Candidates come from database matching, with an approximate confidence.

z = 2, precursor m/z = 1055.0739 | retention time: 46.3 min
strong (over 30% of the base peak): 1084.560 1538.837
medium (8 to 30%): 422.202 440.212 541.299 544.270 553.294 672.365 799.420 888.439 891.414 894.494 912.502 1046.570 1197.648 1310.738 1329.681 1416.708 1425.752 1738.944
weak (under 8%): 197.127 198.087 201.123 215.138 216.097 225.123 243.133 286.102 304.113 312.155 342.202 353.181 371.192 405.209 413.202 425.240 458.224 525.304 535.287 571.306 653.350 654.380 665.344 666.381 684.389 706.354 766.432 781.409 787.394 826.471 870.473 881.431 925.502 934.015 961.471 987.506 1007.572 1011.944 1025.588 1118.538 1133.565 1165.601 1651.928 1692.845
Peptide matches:
1. ELQSILDLLPVTDKPNEGK 0.99
Formula: C93H157N23O32; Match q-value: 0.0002; Neutral mass: 2108.133 Da
Assigned peaks: PV internal (197.127), QS-H2O internal (198.087), SI internal (201.123), a2+ (215.138), QS internal (216.097), b2-H2O+ (225.123), b2+ (243.133), ILD internal (342.202), b3-H2O+ (353.181), b3+ (371.192), PVTD internal (413.202), b4-H2O+ (440.212), b4+ (458.224), PVTDK internal (541.299), y5+ (544.270), b5-H2O+ (553.294), b5+ (571.306), b6-H2O+ (666.381), y6+ (672.365), b6+ (684.389), b7-H2O+ (781.409), y7+ (787.394), b7+ (799.420), y15++ (826.471), y8+ (888.439), b8-H2O+ (894.494), b8+ (912.502), y17-NH3++ (925.502), y17++ (934.015), y9+ (987.506), b9-H2O+ (1007.572), b9+ (1025.588), parent-NH3++ (1046.570), y10+ (1084.560), y11+ (1197.648), y12+ (1310.738), y13+ (1425.752), y14+ (1538.837), y15+ (1651.928), y16+ (1738.944)

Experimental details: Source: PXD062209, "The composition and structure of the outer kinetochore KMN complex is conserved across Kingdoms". Species of origin: Arabidopsis thaliana. Experimental condition: material: cell suspension culture; extract: GSrhino affinity purification, on-bead digest. Protease: trypsin. Mass spectrometer used: Q Exactive.